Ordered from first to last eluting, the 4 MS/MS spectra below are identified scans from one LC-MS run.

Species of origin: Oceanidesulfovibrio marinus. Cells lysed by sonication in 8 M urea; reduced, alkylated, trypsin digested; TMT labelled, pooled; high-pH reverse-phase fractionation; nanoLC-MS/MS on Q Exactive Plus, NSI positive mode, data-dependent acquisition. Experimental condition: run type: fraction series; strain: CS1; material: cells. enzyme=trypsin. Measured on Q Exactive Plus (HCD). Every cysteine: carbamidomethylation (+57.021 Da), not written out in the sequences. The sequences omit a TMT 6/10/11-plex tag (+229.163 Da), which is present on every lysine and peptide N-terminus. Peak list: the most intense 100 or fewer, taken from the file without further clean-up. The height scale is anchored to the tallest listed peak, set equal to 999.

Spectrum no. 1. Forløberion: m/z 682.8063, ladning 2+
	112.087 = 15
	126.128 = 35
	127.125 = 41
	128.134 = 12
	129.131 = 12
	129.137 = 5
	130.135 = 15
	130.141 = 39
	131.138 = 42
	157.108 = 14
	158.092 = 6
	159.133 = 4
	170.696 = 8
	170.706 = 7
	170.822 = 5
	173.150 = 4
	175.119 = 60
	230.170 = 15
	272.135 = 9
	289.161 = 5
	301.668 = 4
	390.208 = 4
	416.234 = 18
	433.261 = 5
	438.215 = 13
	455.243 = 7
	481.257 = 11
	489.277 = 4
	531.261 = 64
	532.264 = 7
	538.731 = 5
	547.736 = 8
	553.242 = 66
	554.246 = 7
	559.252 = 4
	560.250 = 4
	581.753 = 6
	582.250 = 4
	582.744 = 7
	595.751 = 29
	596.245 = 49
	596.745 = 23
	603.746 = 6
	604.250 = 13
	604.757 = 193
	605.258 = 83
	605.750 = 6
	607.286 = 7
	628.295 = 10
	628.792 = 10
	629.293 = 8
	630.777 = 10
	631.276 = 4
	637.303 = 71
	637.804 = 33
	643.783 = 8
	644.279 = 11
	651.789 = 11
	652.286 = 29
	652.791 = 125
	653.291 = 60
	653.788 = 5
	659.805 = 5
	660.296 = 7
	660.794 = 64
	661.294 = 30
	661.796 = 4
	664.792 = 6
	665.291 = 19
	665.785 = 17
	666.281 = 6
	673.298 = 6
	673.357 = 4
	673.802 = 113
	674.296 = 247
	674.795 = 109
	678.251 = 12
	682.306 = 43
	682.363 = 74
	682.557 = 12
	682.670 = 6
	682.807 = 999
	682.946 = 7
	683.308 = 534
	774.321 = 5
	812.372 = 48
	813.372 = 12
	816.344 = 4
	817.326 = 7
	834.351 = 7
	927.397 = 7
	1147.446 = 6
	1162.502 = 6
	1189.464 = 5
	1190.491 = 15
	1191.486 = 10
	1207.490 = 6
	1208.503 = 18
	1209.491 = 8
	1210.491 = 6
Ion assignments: y1+ +R at 175.119, y2+ +N at 289.161, y3+ +T at 390.208, y4+ +V at 489.277, y6+ +YC at 812.372, y7+ +D at 927.397, b2+ +GE(na) at 438.215, b3+ +D at 553.242, b8+ at 1190.491, y1-H2O+ at 157.108, y1-NH3+ at 158.092, y2-NH3+ at 272.135, a8+ at 1162.502, p-H2O++ at 673.802, p-NH3++ at 674.296, p++ at 682.807, Imm-R-NH3 at 112.087, cleaved tag at 230.170, reporter ion at 126.128, reporter ion at 127.125, reporter ion at 128.134, reporter ion at 129.131, reporter ion at 129.137, reporter ion at 130.135, reporter ion at 130.141, reporter ion at 131.138, b3+ 13C at 554.246, p-NH3++ 13C at 674.795, p++ 13C at 683.308, y6+ 13C at 813.372, b8+ 13C at 1191.486
Best candidate: GEDYCVTNR, carrying a sodium ion in place of a proton (+21.982 Da) at an undetermined site, very likely

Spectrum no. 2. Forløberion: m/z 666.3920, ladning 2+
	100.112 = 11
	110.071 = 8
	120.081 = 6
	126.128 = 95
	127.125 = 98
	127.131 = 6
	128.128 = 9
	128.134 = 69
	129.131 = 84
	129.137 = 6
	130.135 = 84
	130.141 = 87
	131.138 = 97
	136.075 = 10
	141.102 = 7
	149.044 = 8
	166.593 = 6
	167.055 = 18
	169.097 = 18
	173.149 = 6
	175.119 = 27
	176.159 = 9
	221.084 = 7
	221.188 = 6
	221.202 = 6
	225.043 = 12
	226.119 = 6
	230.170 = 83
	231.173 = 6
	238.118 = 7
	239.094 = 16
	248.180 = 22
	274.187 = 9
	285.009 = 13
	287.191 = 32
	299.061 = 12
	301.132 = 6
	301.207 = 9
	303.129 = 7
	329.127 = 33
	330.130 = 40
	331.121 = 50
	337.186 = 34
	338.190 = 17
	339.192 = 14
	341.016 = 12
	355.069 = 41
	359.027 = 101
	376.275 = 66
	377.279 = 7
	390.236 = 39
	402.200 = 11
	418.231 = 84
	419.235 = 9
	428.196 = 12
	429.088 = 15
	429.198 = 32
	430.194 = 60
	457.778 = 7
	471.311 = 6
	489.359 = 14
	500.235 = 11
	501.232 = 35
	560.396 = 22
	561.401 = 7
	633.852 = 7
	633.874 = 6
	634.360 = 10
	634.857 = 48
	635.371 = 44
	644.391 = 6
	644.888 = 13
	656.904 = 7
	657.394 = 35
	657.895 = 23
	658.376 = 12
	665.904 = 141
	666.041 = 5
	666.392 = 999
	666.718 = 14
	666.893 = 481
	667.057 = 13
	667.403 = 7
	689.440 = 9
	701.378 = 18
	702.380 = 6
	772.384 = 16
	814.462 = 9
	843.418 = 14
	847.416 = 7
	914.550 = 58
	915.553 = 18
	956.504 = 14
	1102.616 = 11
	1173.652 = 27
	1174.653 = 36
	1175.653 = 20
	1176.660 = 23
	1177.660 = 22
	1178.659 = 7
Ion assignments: y1+ +K at 376.275, y2+ +I at 489.359, y3+ +A at 560.396, y4+ +E at 689.440, y6+ +PQ at 914.550, y6++ at 457.778, b1+ +G at 287.191, b2+ +M at 418.231, b5+ +PQE at 772.384, b6+ +A at 843.418, b7+ +I at 956.504, a2+ at 390.236, p++ at 666.392, cleaved tag at 230.170, reporter ion at 126.128, reporter ion at 127.125, reporter ion at 127.131, reporter ion at 128.128, reporter ion at 128.134, reporter ion at 129.131, reporter ion at 129.137, reporter ion at 130.135, reporter ion at 130.141, reporter ion at 131.138, cleaved tag 13C at 231.173, y1+ 13C at 377.279, b2+ 13C at 419.235, y3+ 13C at 561.401, p++ 13C at 666.893, y6+ 13C at 915.553
Best candidate: GMPQEAIK, near certain
Error: +0.7 ppm
Matched intensity: 66%
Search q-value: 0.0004
Termini: one end was not made by the enzyme

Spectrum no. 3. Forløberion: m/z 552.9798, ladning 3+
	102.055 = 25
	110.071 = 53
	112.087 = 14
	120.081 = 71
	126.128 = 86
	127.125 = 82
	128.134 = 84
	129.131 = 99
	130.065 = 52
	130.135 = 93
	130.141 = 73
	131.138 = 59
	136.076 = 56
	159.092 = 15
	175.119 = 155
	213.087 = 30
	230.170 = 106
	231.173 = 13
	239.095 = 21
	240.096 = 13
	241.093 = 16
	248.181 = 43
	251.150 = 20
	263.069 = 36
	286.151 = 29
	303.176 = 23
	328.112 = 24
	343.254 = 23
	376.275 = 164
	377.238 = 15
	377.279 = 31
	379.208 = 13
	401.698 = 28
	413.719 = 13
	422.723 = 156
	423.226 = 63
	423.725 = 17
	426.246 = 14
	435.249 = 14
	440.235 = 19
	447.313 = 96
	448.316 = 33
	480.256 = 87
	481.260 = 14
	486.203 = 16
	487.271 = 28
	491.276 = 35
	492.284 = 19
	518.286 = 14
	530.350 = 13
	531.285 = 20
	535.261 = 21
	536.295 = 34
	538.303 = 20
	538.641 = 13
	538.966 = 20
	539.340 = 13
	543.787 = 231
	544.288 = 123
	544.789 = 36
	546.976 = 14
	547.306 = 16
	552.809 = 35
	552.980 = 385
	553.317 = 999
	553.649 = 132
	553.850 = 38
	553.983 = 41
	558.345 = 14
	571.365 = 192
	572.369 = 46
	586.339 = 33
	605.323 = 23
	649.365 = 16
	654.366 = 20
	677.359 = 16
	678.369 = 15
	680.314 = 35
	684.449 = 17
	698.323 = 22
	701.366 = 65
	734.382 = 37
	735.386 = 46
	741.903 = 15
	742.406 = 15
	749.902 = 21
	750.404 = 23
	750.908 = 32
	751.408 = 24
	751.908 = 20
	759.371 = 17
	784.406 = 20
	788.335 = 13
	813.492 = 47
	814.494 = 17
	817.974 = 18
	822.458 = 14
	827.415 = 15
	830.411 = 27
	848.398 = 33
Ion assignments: y1+ +R at 175.119, y2+ +Q at 303.176, y3+ +H at 440.235, y7+ at 822.458, y9++ +IE(na) at 543.787, b1+ +I at 343.254, b3+ +LD at 571.365, b4+ +I at 684.449, b11++ at 741.903, y2-NH3+ at 286.151, y4-NH3+ at 536.295, p-H2O+++ at 546.976, p-NH3+++ at 547.306, p+++ at 552.980, int(IHQ) at 379.208, Imm-H at 110.071, Imm-R-NH3 at 112.087, cleaved tag at 230.170, reporter ion at 126.128, reporter ion at 127.125, reporter ion at 128.134, reporter ion at 129.131, reporter ion at 130.135, reporter ion at 130.141, reporter ion at 131.138, cleaved tag 13C at 231.173, y9++ 13C at 544.288, y9++ 13C2 at 544.789, b3+ 13C at 572.369, b11++ 13C at 742.406
Best candidate: ILDIEPTAIHQR with a sodium ion in place of a proton (+21.982 Da) (unlocalised), very likely

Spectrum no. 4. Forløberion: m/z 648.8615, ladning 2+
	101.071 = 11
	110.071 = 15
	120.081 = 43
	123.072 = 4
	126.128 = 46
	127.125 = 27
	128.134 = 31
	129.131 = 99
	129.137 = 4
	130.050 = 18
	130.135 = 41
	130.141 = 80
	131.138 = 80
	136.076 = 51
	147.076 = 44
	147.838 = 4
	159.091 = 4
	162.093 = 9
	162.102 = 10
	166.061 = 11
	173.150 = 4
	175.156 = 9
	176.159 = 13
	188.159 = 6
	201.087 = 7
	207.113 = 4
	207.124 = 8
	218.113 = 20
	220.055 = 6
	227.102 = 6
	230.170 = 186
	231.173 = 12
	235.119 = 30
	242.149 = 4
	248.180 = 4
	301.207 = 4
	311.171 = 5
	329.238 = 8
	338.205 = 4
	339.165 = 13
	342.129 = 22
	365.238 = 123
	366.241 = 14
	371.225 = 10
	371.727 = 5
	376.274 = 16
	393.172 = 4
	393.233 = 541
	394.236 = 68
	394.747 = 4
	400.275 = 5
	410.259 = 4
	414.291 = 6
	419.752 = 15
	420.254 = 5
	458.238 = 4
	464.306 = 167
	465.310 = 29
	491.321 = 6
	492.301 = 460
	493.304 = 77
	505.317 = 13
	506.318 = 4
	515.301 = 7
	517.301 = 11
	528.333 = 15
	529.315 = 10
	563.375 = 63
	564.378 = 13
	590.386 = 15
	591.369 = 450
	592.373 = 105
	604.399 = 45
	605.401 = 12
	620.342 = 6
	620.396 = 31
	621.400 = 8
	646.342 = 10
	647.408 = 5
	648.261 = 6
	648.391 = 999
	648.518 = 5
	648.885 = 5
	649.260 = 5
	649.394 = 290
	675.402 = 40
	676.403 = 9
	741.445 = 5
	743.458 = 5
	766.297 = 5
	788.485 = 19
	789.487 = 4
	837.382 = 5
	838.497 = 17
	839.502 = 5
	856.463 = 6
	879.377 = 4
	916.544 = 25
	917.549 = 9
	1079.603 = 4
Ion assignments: y1+ +Q at 147.076, y2+ +A at 218.113, b1+ +A at 301.207, b2+ +I at 414.291, b3+ +N at 528.333, b4+ +F at 675.402, b5+ +L at 788.485, b6+ +Q at 916.544, b7+ +Y at 1079.603, y2-NH3+ at 201.087, a4+ at 647.408, Imm-Q at 101.071, Imm-F at 120.081, Imm-Y at 136.076, cleaved tag at 230.170, reporter ion at 126.128, reporter ion at 127.125, reporter ion at 128.134, reporter ion at 129.131, reporter ion at 129.137, reporter ion at 130.135, reporter ion at 130.141, reporter ion at 131.138, cleaved tag 13C at 231.173, b4+ 13C at 676.403, b5+ 13C at 789.487, b6+ 13C at 917.549
Best candidate: AINFLQYAQ, very likely
Error: +0.6 ppm
Matched intensity: 19%
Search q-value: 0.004
Termini: one end was not made by the enzyme